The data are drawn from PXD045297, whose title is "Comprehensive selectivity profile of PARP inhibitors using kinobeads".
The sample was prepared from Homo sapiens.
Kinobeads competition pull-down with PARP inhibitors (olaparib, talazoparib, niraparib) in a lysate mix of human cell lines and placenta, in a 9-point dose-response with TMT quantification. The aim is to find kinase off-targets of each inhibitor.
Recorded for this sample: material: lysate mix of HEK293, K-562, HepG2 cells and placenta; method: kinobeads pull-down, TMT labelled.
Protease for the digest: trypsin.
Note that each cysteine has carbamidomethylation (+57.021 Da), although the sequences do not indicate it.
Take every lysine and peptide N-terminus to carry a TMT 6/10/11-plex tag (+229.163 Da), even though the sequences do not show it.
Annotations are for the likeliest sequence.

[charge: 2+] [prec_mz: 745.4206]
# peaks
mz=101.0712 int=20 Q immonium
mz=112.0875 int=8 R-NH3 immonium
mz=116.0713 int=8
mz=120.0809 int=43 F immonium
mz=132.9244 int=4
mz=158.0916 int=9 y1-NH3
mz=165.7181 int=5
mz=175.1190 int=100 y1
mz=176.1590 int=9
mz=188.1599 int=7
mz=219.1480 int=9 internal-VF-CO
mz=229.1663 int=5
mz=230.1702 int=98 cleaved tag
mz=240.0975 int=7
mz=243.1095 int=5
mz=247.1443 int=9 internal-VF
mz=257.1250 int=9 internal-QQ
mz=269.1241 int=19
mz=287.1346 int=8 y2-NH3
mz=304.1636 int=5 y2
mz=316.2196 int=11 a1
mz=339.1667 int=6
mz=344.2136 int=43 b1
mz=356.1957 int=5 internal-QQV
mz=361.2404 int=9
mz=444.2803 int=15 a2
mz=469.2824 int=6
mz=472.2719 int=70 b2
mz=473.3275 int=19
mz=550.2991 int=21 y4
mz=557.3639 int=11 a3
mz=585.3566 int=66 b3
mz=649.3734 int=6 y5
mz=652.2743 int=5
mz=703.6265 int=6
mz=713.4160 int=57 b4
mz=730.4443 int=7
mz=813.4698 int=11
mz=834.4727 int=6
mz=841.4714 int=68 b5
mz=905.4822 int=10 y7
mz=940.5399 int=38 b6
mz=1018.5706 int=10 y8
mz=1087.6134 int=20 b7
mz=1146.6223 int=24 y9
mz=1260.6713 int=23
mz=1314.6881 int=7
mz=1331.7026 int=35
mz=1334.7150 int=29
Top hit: NQIQQVFVER (0.99)
Mods: only the fixed ones | Mass error: +1.0 ppm | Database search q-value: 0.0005 | Organism: Homo sapiens | Stretches of unproven order: none